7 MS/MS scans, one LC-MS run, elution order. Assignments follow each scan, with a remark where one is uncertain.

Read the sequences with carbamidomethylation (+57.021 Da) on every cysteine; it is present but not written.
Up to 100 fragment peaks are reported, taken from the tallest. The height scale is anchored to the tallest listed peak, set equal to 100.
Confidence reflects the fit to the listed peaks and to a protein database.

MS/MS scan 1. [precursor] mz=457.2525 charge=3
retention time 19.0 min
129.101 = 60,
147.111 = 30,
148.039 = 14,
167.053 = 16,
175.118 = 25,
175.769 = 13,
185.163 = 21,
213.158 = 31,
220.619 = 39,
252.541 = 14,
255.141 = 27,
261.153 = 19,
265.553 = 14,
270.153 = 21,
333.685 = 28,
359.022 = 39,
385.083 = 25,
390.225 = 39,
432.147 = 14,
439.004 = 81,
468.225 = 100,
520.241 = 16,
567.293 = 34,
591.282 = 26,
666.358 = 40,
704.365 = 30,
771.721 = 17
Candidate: SRSHVVLACVNK [confident]
Modifications: only the fixed ones | Theoretical neutral mass: 1368.7296 Da | Precursor mass error: +4.4 ppm | Share of listed intensity explained: 57% | Bonds covered: 7 of 11
Fragment ions: 129.10 is y1-H2O, 147.11 is y1, 185.16 is internal VL-CO, 213.16 is internal VL, 261.15 is y2, 333.69 is b6^2+, 390.23 is b7^2+, 468.23 is b4, 520.24 is y4, 567.29 is b5, 591.28 is y5, 666.36 is b6, 704.37 is y6

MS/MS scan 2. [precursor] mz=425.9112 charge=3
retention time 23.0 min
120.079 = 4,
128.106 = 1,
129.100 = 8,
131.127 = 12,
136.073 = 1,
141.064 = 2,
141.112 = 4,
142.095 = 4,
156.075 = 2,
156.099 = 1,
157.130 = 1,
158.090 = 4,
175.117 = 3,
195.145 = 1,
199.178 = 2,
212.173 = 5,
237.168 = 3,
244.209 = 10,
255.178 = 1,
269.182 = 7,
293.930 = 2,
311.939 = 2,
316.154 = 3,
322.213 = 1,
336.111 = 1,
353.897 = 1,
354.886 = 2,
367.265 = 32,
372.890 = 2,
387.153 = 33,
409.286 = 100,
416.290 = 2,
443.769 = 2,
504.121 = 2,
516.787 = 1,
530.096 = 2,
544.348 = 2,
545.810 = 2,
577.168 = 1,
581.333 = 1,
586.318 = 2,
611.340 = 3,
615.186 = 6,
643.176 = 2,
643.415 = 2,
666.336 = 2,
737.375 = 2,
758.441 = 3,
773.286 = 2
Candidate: NAGFKDVQLKR [probable]
Modifications: none | Theoretical neutral mass: 1274.7095 Da | Precursor mass error: +1.8 ppm | Share of listed intensity explained: 9% | Bonds covered: 8 of 10
Fragment ions: 120.08 is immonium F, 158.09 is a2, 175.12 is y1, 322.21 is y5^2+, 416.29 is y3, 443.77 is y7^2+, 544.35 is y4, 545.81 is y9^2+, 581.33 is y10^2+, 643.42 is y5, 758.44 is y6

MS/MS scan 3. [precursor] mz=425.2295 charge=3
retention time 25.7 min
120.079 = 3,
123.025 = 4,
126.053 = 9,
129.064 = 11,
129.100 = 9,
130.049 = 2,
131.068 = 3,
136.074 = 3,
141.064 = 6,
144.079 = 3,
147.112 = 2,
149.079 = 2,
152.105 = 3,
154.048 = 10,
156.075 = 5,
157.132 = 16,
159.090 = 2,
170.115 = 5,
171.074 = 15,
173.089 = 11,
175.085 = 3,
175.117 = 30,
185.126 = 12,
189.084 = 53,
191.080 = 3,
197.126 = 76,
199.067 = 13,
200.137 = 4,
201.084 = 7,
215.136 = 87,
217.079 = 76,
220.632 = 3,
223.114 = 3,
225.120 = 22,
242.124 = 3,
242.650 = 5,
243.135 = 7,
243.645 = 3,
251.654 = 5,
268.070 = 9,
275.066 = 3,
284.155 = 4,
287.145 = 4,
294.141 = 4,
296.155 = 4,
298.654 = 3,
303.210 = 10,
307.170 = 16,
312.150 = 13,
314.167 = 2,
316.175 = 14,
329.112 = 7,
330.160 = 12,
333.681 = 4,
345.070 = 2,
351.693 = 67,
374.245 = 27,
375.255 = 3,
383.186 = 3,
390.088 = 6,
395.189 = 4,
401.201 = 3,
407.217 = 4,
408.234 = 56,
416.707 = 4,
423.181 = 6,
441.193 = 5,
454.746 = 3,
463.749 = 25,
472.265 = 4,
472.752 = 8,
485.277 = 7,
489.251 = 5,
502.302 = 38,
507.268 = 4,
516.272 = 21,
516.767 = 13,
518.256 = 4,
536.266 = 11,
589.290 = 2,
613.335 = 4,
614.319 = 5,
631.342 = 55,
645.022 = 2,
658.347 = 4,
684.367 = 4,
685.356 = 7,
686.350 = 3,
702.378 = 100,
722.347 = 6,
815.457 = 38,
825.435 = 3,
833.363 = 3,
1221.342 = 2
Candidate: ELSEIAEQAKR [confident]
Modifications: none | Theoretical neutral mass: 1272.6674 Da | Precursor mass error: -0.6 ppm | Share of listed intensity explained: 72% | Bonds covered: 9 of 10
Fragment ions: 157.13 is internal IA-CO, 173.09 is internal AE-CO, 175.12 is y1, 185.13 is internal IA, 189.08 is internal SE-CO, 199.07 is internal SE-H2O, 200.14 is internal AK, 201.08 is internal AE, 215.14 is a2, 217.08 is internal SE, 225.12 is b2-H2O, 251.65 is y4^2+, 296.16 is internal EIA-H2O, 303.21 is y2, 307.17 is y5-H2O^2+, 312.15 is b3-H2O, 314.17 is internal EIA, 316.18 is y5^2+, 330.16 is b3, 351.69 is y6^2+, 374.25 is y3, 408.23 is y7^2+, 441.19 is b4-H2O, 463.75 is y8-H2O^2+, 472.75 is y8^2+, 485.28 is y4-NH3, 502.30 is y4, 507.27 is y9-H2O^2+, 516.27 is y9^2+, 613.34 is y5-H2O, 614.32 is y5-NH3, 631.34 is y5, 684.37 is y6-H2O, 685.36 is y6-NH3, 702.38 is y6, 815.46 is y7

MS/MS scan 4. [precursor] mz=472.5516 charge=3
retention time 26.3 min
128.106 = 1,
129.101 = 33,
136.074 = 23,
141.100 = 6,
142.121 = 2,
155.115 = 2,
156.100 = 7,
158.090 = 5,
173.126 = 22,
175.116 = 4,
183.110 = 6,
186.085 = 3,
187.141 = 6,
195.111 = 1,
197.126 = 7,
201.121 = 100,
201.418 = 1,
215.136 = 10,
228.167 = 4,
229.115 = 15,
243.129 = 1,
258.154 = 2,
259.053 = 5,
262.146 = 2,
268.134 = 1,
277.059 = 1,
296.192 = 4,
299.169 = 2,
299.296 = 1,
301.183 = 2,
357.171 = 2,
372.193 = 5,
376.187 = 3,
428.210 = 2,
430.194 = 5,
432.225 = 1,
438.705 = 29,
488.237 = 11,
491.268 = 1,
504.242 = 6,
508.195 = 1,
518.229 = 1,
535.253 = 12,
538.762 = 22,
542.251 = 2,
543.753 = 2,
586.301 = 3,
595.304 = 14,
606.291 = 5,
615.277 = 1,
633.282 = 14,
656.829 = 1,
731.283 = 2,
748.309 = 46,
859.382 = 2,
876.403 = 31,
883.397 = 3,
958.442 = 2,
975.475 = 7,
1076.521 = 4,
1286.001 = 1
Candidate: HSDYYLPFSMR [unlikely]
Fragment ions: 136.07 is immonium Y, 158.09 is y1-NH3, 175.12 is y1, 438.71 is b7^2+, 538.76 is y8^2+, 876.40 is b7, 1076.52 is y8

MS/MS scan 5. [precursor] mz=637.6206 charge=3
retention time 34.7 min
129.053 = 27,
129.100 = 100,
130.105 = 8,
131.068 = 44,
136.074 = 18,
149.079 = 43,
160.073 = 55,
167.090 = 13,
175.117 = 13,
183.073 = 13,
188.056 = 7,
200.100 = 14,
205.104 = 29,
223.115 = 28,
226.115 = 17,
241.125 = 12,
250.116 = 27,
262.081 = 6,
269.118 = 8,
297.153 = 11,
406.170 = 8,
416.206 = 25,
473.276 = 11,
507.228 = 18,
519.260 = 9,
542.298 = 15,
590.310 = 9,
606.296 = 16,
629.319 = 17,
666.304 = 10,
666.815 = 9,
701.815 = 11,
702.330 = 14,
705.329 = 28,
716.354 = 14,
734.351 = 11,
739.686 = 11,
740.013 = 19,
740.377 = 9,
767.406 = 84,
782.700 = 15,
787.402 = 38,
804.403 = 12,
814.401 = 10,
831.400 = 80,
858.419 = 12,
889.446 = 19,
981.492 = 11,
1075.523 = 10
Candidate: NYQEGNM[Oxidation]NIPQVAM[Oxidation]NR [probable]
Modifications: oxidation on M7 and oxidation on M14 | Theoretical neutral mass: 1909.8411 Da | Precursor mass error: -0.6 ppm | Share of listed intensity explained: 30% | Bonds covered: 6 of 15
Fragment ions: 136.07 is immonium Y, 175.12 is y1, 250.12 is a2, 406.17 is b3, 416.21 is y7^2+, 507.23 is y4, 542.30 is y5-CH4SO, 606.30 is y5, 734.35 is y6, 767.41 is y7-CH4SO, 831.40 is y7

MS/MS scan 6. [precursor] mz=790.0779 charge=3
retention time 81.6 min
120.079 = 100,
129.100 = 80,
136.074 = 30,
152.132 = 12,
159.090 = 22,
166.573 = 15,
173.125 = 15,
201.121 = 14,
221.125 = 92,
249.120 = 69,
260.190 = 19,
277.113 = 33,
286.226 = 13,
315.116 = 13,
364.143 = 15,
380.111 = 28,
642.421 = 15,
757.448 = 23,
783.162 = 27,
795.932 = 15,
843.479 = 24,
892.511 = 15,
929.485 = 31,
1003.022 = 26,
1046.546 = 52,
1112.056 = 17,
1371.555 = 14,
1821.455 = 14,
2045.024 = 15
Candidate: FESFGDSSREDLIKDAILAVR [probable]
Modifications: none | Theoretical neutral mass: 2367.2070 Da | Precursor mass error: +2.0 ppm | Share of listed intensity explained: 45% | Bonds covered: 6 of 20
Fragment ions: 120.08 is immonium F, 249.12 is a2, 277.11 is b2, 364.14 is b3, 642.42 is y6, 757.45 is y7, 843.48 is y15^2+, 929.49 is y17^2+, 1003.02 is y18^2+, 1046.55 is y19^2+

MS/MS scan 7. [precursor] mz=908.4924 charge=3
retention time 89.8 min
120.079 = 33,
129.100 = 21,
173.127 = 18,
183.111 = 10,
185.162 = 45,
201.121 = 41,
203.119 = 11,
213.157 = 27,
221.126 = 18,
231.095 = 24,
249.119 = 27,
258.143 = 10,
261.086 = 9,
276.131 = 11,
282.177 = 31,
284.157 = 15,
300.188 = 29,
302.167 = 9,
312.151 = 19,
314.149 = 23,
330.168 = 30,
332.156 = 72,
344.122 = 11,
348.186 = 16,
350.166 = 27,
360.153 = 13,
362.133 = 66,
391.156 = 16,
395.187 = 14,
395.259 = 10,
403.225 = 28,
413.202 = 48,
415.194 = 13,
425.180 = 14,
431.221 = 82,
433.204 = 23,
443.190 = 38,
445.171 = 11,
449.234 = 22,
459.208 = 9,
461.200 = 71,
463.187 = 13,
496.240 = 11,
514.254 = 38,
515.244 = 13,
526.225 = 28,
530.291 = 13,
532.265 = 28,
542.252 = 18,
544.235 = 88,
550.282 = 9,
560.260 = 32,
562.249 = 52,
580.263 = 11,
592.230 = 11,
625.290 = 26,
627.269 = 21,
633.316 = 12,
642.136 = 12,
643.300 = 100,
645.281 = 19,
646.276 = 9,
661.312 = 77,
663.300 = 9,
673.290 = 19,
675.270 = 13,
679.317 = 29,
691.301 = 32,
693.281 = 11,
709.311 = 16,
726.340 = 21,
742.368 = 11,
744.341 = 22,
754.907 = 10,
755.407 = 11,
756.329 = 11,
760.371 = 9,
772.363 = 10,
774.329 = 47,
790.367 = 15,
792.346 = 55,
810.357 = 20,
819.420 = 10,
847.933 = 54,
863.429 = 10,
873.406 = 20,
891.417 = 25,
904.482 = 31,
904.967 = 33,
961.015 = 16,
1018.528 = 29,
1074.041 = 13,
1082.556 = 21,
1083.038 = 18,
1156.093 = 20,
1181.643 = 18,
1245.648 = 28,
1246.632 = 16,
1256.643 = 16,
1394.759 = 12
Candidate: LVSLFQDLLGENPAIRPINTEGAQK [confident]
Modifications: none | Theoretical neutral mass: 2722.4654 Da | Precursor mass error: -3.7 ppm | Share of listed intensity explained: 24% | Bonds covered: 14 of 24
Fragment ions: 120.08 is immonium F, 129.10 is y1-H2O, 185.16 is a2, 213.16 is b2, 258.14 is y2-NH3, 282.18 is b3-H2O, 300.19 is b3, 348.19 is internal SLF, 391.16 is internal FQD, 395.26 is b4-H2O, 403.23 is y4, 514.25 is y5-H2O, 515.24 is y5-NH3, 532.27 is y5, 633.32 is y6, 754.91 is y14^2+, 755.41 is y14^2+ iso1, 819.42 is y15^2+, 847.93 is y16^2+, 904.48 is y17^2+, 961.02 is y18^2+, 1018.53 is y19^2+, 1074.04 is y20-NH3^2+, 1082.56 is y20^2+, 1156.09 is y21^2+, 1394.76 is y13

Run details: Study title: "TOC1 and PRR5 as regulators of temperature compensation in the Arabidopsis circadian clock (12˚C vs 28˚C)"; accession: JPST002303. The material is from Arabidopsis thaliana. Protease used: trypsin. Instrument: Orbitrap Exploris 480 (fragmentation by HCD).